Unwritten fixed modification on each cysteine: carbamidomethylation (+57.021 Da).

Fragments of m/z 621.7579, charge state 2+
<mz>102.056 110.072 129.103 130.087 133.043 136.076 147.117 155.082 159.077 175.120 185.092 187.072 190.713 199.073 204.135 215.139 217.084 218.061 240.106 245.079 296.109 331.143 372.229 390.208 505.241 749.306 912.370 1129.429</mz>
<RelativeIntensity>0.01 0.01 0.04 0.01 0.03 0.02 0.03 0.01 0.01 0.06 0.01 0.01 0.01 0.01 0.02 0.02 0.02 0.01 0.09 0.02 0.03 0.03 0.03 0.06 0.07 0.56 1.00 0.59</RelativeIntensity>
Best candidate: LGCYEDDTNR
Probability: 0.99
Modifications: only the fixed ones | Molecular formula: C49H75N15O21S | Precursor mass error: +2.4 ppm | Matched intensity: 88% | Cleavages seen: 6 of 9 | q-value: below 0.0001 | Source protein: Heat shock protein 90, putative (BN1205_104350, B9QJS4) | Protein's organism: Toxoplasma gondii | Neutral mass: 1241.501 Da | Residues whose order the peaks leave open: G2-C3, E5-D6, T8-N9
Fragment ions:
ion	m/z
y7	912.37
y9	1129.43
y6	749.31
y4	505.24
y3	390.21
y1	175.12
b3	331.14
C(cam) immonium	133.04
Y immonium	136.08
internal ED	245.08
internal DT	217.08
internal GC	218.06
internal DT-H2O	199.07
E immonium	102.06

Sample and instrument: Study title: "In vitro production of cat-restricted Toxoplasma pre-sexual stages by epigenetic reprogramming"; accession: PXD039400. Species listed for the study: Homo sapiens and Toxoplasma gondii RH. The sample: strain: RH AP2XII-1 mAID / AP2XI-2 mAID; material: infected human foreskin fibroblast cells; genotype: AP2XII-1 and AP2XI-2 conditional double knockdown (auxin-inducible degron); treatment: indole-3-acetic acid (AP2 depletion); time: 48 h; medium: DMEM with 10% fetal bovine serum. The proteins were cleaved with trypsin. The peptides were measured on Q Exactive HF.